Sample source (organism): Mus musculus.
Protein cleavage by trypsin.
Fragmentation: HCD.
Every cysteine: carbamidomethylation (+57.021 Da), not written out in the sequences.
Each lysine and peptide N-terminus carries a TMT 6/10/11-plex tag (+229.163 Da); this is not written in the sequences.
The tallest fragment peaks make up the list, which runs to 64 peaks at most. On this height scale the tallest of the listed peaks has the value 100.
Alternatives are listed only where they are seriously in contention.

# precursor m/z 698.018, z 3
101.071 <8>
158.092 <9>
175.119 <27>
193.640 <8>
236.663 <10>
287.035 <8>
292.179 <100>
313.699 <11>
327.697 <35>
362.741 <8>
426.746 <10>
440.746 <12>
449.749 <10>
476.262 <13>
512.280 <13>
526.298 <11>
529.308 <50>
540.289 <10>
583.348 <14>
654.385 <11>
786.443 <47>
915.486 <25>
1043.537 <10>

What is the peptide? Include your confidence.
#1 RNT(ph)APEAQESGLPSGLR, probability 0.99

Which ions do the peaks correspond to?
ion	m/z
b3-H3PO4^2+	292.179
y5	529.308
y8	786.443
b4-H3PO4^2+	327.697
y1	175.119
y9	915.486
b3-H3PO4	583.348
y5-NH3	512.280
b7-H3PO4^2+	476.262
b6-H3PO4^2+	440.746
b4-H3PO4	654.385
y10	1043.537
b8-H3PO4^2+	540.289
y1-NH3	158.092
Q immonium	101.071
b1^2+	193.640

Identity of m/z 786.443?
The ion y8 gives the peak at m/z 786.443; it corresponds to the last 8 residues (SGLPSGLR), charge 1+.

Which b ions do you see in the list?
b1.